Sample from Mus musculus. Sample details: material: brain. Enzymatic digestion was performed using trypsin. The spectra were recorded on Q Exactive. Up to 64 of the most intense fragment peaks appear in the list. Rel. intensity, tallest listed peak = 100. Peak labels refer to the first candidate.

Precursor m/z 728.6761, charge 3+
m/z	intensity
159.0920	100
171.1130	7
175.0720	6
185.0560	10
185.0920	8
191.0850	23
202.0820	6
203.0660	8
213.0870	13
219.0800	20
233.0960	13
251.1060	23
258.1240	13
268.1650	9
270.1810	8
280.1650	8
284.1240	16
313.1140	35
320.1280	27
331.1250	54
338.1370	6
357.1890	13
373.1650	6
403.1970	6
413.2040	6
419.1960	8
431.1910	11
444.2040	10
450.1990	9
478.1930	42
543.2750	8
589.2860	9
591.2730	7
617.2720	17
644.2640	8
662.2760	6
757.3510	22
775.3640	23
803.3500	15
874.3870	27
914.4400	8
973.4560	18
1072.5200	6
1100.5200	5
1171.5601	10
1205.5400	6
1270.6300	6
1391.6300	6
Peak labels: 251.1060 (y2) | 338.1370 (y3) | 203.0660 (b2) | 331.1250 (b3) | 478.1930 (b4) | 662.2760 (b6) | 775.3640 (b7) | 1205.5400 (b11) | 1391.6300 (b12) | 233.0960 (y2-H2O) | 320.1280 (y3-H2O) | 419.1960 (y4-H2O) | 185.0560 (b2-H2O) | 313.1140 (b3-H2O) | 644.2640 (b6-H2O) | 757.3510 (b7-H2O) | 175.0720 (a2) | 450.1990 (a4) | 171.1130 (internal-AV) | 185.0920 (internal-PS) | 191.0850 (internal-SM-CO) | 213.0870 (internal-PD) | 219.0800 (internal-SM) | 258.1240 (internal-WA) | 270.1810 (internal-AVV) | 284.1240 (internal-PDA) | 357.1890 (internal-WAV) | 373.1650 (internal-WW) | 413.2040 (internal-SIPD) | 431.1910 (internal-PDAF) | 444.2040 (internal-WWA) | 543.2750 (internal-WWAV) | 591.2730 (internal-AFWW) | 617.2720 (internal-PDAFW) | 803.3500 (internal-PDAFWW) | 159.0920 (Imm-W)
Matches:
  DSQFPSIPDAFWWAVVSMT: confident
Modifications: none
Formula: C103H142N22O29S
Mass error: +1.4 ppm
Explained intensity: 84%
Bond coverage: 9 of 18
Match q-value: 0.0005
Protein match: Potassium voltage-gated channel subfamily A member 2 (Kcna2, P63141)
Taxon: Mus musculus
Specificity: one end was not made by the enzyme
Order not fixed by the main ion series: D1-S2, P5-S6, P8-F11, W13-V16, M18-T19